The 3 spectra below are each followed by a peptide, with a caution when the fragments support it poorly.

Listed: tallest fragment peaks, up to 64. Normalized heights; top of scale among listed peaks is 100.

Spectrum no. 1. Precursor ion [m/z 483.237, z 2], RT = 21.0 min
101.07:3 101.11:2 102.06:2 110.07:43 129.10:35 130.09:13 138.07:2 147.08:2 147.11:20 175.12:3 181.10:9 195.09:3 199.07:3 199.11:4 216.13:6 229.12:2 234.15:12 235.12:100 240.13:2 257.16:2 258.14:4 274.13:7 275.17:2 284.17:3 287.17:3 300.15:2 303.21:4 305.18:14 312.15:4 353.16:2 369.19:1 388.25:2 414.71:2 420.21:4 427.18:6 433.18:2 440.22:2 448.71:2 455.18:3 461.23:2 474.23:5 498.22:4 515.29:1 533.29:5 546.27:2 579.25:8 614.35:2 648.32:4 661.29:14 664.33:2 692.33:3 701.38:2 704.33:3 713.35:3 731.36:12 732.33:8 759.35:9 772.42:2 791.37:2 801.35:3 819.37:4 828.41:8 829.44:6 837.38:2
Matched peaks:
235.12: b2
110.07: immonium H
129.10: y1-H2O
147.11: y1
661.29: b6
305.18: y3
130.09: y1-NH3
234.15: y2
731.36: y7
181.10: internal PT[Dehydrated]
732.33: b7
828.41: y8
216.13: y2-H2O
427.18: internal T[Dehydrated]DLD
474.23: precursor-H2O++
533.29: y5
420.21: y4
819.37: b8
312.15: internal T[Dehydrated]DL
648.32: y6
258.14: y5-H2O++
704.33: a7
801.35: b8-H2O
199.07: internal T[Dehydrated]D
287.17: y3-H2O
713.35: y7-H2O
433.18: b4
791.37: a8
546.27: b5
414.71: y8++
101.11: immonium K
229.12: internal DL
Best hit: HPT[Dehydrated]DLDASK (very likely) or HPTD[Dehydrated]LDASK (long shot)
The site of the modification is ambiguous.

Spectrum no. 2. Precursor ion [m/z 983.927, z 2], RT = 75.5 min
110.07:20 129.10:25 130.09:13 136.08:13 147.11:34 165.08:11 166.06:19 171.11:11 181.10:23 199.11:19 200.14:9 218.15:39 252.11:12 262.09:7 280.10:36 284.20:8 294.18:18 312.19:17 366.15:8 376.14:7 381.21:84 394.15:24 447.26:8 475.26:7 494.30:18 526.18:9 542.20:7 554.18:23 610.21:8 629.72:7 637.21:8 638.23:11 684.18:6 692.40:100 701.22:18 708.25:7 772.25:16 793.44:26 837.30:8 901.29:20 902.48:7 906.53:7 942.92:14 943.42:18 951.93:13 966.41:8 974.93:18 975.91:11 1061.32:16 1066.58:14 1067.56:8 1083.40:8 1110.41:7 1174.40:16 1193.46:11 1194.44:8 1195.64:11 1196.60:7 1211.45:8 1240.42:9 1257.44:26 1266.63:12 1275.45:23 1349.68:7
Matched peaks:
692.40: y6
381.21: y3
218.15: y2
280.10: b2
147.11: y1
1257.44: b10-H2O
793.44: y7
129.10: y1-H2O
394.15: b3
181.10: internal TP-H2O
554.18: b4
1275.45: b10
901.29: b7
110.07: immonium H
199.11: internal TP
166.06: b1
974.93: precursor-H2O++
294.18: internal LTP-H2O
701.22: b5
494.30: y4
312.19: internal LTP
1061.32: b8
772.25: b6
1174.40: b9
136.08: immonium Y
130.09: y1-NH3
951.93: precursor-CH4SO++
252.11: a2
1266.63: y11
638.23: b10++
171.11: internal TP-CO
526.18: a4
200.14: y2-H2O
837.30: b7-CH4SO
637.21: b5-CH4SO
1211.45: b10-CH4SO
366.15: a3
708.25: b6-CH4SO
1349.68: y12-CH4SO
906.53: y8
475.26: internal PTIY
1110.41: b9-CH4SO
376.14: b3-H2O
262.09: b2-H2O
629.72: b10-NH3++
684.18: b5-NH3
Best hit: [Formyl]-HNNC[Carbamidomethyl]M[Oxidation]AEC[Carbamidomethyl]LTPTIYAK (likely)

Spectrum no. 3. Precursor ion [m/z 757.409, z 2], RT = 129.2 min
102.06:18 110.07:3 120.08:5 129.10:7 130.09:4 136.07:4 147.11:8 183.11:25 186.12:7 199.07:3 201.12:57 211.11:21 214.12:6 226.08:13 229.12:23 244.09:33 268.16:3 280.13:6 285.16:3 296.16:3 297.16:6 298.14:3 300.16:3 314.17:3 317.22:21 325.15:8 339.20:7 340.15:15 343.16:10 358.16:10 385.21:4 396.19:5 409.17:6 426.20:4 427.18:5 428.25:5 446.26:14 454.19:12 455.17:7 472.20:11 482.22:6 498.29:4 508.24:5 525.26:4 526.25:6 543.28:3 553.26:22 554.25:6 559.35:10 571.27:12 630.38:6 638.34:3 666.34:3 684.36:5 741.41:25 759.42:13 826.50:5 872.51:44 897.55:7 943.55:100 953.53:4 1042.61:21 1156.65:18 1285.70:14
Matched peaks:
943.55: y9
201.12: a2
872.51: y8
244.09: internal EN
741.41: y7-H2O
229.12: b2
553.26: b5-H2O
211.11: b2-H2O
317.22: y3
1042.61: y10
1156.65: y11
102.06: a1
340.15: b3-H2O
1285.70: y12
446.26: y4
759.42: y7
226.08: internal EN-H2O
571.27: b5
454.19: b4-H2O
472.20: b4
343.16: internal VEN
559.35: y5
358.16: b3
147.11: y1
325.15: internal VEN-H2O
129.10: y1-H2O
186.12: internal NV-CO
455.17: b4-NH3
630.38: y6
214.12: internal NV
428.25: y4-H2O
130.09: y1-NH3
385.21: internal AIT[Formyl]A
314.17: internal AIT[Formyl]
300.16: internal LEG
296.16: internal AIT[Formyl]-H2O
285.16: internal NVA
543.28: a5
Best hit: EVENVAIT[Formyl]ALEGLK (very likely)

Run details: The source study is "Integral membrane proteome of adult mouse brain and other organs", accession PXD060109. Sample source (organism): Mus musculus. The sample: genotype: wild type; material: heart; extract: integral membrane fraction (carbonate-extracted); time: adult. Digestion of the proteins employed trypsin.